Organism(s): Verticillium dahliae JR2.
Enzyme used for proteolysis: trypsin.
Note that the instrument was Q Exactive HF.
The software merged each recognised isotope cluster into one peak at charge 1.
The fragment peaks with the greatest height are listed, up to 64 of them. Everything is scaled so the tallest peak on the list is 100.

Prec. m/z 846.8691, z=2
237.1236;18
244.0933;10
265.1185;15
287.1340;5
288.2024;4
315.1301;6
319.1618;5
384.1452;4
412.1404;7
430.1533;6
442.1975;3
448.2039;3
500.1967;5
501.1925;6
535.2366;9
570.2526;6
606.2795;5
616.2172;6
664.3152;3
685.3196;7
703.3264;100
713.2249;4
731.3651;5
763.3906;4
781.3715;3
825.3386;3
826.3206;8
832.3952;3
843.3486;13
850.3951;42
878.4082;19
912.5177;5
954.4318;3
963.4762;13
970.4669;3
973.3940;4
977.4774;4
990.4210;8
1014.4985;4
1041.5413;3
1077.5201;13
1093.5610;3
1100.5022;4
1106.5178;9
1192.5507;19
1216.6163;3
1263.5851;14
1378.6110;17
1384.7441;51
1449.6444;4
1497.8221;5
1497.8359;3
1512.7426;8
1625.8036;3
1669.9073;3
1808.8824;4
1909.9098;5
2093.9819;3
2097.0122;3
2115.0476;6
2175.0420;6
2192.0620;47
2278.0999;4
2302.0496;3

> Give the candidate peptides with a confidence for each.
N[Deamidated]GAADADNLFPASEDGK
Assignment confidence: highly likely, 95%
Other possibilities: none

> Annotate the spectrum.
244.0933 b3 | 287.1340 a4 | 315.1301 b4 | 319.1618 y3 | 430.1533 b5 | 448.2039 y4 | 500.1967 int PASED | 501.1925 b6 | 535.2366 y5 | 606.2795 y6 | 616.2172 b7 | 685.3196 y7-H2O | 703.3264 y7 | 825.3386 b9-H2O | 826.3206 b9-NH3 | 843.3486 b9 | 850.3951 y8 | 963.4762 y9 | 973.3940 b10-NH3 | 990.4210 b10 | 1077.5201 y10 | 1192.5507 y11 | 1263.5851 y12 | 1378.6110 y13 | 1449.6444 y14